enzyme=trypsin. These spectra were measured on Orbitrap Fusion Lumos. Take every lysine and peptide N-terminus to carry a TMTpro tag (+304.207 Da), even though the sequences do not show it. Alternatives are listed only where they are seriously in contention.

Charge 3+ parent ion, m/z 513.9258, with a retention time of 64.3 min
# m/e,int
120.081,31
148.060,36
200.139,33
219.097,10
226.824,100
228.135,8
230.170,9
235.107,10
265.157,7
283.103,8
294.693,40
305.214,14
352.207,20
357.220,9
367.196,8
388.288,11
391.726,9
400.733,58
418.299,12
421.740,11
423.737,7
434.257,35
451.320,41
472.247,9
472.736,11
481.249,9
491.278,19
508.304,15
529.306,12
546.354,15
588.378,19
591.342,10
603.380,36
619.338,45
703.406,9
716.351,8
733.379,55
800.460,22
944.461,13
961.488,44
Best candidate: EGQNLDFVGGAE, 99%
Monoisotopic mass: 1538.7537 Da | Precursor mass error: +1.2 ppm | Explained intensity: 36% | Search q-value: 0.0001 | Neutral mass: 1538.756 Da | Residues the ladder does not order: L5-D6, F7-G10
What each peak is: {"120.081": "immonium F", "148.060": "y1", "219.097": "y2", "305.214": "tag ion", "434.257": "b1", "491.278": "b2", "591.342": "a3", "619.338": "b3", "716.351": "b4-NH3", "733.379": "b4", "944.461": "b6-NH3", "961.488": "b6"}